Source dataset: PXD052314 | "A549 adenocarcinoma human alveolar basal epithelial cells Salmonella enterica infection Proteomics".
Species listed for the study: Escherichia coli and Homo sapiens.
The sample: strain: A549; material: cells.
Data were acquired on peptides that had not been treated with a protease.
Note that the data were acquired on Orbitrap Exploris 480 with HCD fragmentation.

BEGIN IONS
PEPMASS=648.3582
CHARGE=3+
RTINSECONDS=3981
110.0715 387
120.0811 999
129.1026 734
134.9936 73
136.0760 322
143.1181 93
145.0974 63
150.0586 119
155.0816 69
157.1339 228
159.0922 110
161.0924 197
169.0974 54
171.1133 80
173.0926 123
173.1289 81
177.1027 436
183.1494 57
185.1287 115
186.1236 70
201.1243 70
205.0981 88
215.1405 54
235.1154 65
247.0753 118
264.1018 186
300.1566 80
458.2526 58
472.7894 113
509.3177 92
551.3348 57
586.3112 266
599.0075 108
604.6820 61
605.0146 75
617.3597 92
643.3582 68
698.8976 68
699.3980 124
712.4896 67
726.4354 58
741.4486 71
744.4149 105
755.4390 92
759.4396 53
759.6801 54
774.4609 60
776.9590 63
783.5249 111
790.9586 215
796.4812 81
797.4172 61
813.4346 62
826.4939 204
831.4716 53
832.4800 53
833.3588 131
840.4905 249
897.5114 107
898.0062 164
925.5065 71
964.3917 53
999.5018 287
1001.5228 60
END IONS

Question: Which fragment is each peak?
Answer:
  120.0811 F immonium
  999.5018 b(9)
  586.3112 b(5)
  840.4905 b(15)++
  790.9586 b(14)++
  264.1018 y(2)
  898.0062 b(16)++ iso1
  699.3980 b(6)
  150.0586 y(1)
  247.0753 y(2)-NH3
  472.7894 y(8)++
  897.5114 b(16)++
  755.4390 b(13)++
  300.1566 internal ADL
  698.8976 b(12)++
  813.4346 b(7)
  458.2526 b(4)

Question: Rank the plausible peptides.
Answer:
#1 RFPGQLNADLRKLAVNM (0.99)